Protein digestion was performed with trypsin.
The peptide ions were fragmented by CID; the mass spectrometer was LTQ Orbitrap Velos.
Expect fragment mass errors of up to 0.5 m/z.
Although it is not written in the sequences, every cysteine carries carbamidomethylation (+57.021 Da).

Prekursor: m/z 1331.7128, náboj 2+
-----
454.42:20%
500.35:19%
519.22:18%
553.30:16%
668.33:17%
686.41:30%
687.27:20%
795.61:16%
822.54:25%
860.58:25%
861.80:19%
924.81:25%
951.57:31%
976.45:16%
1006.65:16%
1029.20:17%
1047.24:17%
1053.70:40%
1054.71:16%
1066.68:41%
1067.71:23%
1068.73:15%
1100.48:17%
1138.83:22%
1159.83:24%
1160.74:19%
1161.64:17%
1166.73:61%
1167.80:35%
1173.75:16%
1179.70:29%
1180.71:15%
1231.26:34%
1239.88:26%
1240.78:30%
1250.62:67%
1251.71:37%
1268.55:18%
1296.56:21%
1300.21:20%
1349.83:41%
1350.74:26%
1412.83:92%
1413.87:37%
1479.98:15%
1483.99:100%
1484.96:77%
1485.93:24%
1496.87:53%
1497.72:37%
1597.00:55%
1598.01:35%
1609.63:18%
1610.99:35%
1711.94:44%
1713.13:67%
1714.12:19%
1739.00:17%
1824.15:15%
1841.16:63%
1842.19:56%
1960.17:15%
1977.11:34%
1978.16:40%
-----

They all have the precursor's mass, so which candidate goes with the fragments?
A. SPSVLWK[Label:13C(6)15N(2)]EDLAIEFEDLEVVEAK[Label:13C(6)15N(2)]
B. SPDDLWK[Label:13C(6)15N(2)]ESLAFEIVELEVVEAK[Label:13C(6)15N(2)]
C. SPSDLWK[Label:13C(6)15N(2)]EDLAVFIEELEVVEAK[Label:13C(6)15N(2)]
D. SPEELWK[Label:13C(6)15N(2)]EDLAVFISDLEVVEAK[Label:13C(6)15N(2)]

C: SPSDLWK[Label:13C(6)15N(2)]EDLAVFIEELEVVEAK[Label:13C(6)15N(2)]. b and y ions matched to peaks: 4 for A, 13 for B, 25 for C and 5 for D.

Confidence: very high, 99%
Interpreted peaks:
454.42  y4
500.35  b5
553.30  y5
668.33  b6-18
686.41  b6
795.61  y7
822.54  b7
924.81  y8
951.57  b8
1053.70  y9
1054.71  y9 iso1
1066.68  b9
1067.71  b9 iso1
1138.83  y19^2+
1166.73  y10
1167.80  y10 iso1
1179.70  b10
1180.71  b10 iso1
1239.88  y21^2+
1250.62  b11
1251.71  b11 iso1
1349.83  b12
1350.74  b12 iso1
1412.83  y12
1413.87  y12 iso1
1483.99  y13
1484.96  y13 iso1
1496.87  b13
1497.72  b13 iso1
1597.00  y14
1598.01  y14 iso1
1711.94  y15
1739.00  b15
1841.16  y16
1842.19  y16 iso1
1960.17  y17-17
1977.11  y17
1978.16  y17 iso1